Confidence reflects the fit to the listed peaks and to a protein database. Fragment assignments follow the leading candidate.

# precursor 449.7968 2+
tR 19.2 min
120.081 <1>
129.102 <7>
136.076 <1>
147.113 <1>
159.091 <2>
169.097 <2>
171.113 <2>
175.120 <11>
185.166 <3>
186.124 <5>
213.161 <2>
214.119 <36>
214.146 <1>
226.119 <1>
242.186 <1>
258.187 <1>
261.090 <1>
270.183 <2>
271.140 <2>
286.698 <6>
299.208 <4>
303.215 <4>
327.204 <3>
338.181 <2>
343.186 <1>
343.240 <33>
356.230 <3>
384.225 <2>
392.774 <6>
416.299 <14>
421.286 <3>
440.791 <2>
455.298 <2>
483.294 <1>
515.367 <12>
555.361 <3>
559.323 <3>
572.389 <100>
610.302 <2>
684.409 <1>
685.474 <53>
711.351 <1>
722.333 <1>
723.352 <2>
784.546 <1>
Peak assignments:
- y1 +R, 175.120
- y2 +K, 303.215
- y3 +L, 416.299
- y4 +V, 515.367
- y4++, 258.187
- y5 +G, 572.389
- y5++, 286.698
- y6 +L, 685.474
- y6++, 343.240
- y7 +V, 784.546
- y7++, 392.774
- y8++ +G, 421.286
- b3 +GGV, 214.119
- b4 +L, 327.204
- b5 +G, 384.225
- b6 +V, 483.294
- y5-NH3, 555.361
- a3, 186.124
- a4, 299.208
- a5, 356.230
- a6, 455.298
- precursor-H2O++, 440.791
- int LG, 171.113
- int VL-CO, 185.166
- int VL, 213.161
- int LK, 242.186
- int GVL, 270.183
Assignment: GGVLGVLKR, very strong, 99%
Modifications: none; Calculated mass: 897.5760 Da; Precursor mass error: +3.4 ppm; Intensity explained: 90%; Backbone bonds with an ion: 8 of 8; Protein's organism: Methanococcus maripaludis; Order not fixed by the main ion series: none

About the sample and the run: The study's record names Nitratidesulfovibrio vulgaris str. Hildenborough and Methanococcus maripaludis S2. Conditions of this sample: treatment: monoculture; material: whole cells; medium: CCMA medium, anaerobic, 37 °C; time: stationary phase. Proteins were cut into peptides with trypsin. These are HCD spectra acquired on Orbitrap Exploris 480.